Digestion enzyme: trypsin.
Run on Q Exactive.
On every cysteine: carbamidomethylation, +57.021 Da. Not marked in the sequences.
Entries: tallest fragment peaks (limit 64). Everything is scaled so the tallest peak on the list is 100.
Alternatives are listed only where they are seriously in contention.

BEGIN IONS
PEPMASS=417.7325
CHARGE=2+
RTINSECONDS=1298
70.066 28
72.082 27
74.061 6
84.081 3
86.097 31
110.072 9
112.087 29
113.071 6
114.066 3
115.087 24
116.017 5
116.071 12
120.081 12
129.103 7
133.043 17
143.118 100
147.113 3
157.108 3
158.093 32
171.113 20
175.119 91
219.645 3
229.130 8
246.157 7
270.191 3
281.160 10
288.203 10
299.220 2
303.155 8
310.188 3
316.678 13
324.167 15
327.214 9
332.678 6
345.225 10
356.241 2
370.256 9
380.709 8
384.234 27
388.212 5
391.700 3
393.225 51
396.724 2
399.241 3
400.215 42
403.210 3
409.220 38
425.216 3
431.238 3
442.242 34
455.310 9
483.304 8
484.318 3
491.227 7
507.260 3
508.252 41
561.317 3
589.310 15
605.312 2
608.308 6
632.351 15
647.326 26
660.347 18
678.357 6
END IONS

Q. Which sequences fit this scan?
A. {"GLRDFAR": "99%"}

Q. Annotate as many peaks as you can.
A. 175.119 [y1+]; 246.157 [y2+]; 393.225 [y3+]; 508.252 [y4+]; 332.678 [y5++]; 171.113 [b2+]; 327.214 [b3+]; 442.242 [b4+]; 589.310 [b5+]; 660.347 [b6+]; 157.108 [y1-H2O+]; 158.093 [y1-NH3+]; 229.130 [y2-NH3+]; 491.227 [y4-NH3+]; 647.326 [y5-NH3+]; 324.167 [y5-NH3++]; 380.709 [y6-NH3++]; 310.188 [b3-NH3+]; 425.216 [b4-NH3+]; 143.118 [a2+]; 299.220 [a3+]; 561.317 [a5+]; 632.351 [a6+]; 409.220 [prec-NH3++]; 270.191 [internal-LR]; 86.097 [immonium L/I]; 112.087 [immonium R-NH3]; 120.081 [immonium F]

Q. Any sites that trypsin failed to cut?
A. 1, after R3.

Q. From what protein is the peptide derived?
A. Large ribosomal subunit protein uL10 (rplJ, Q0RRT3), residues 92 to 98.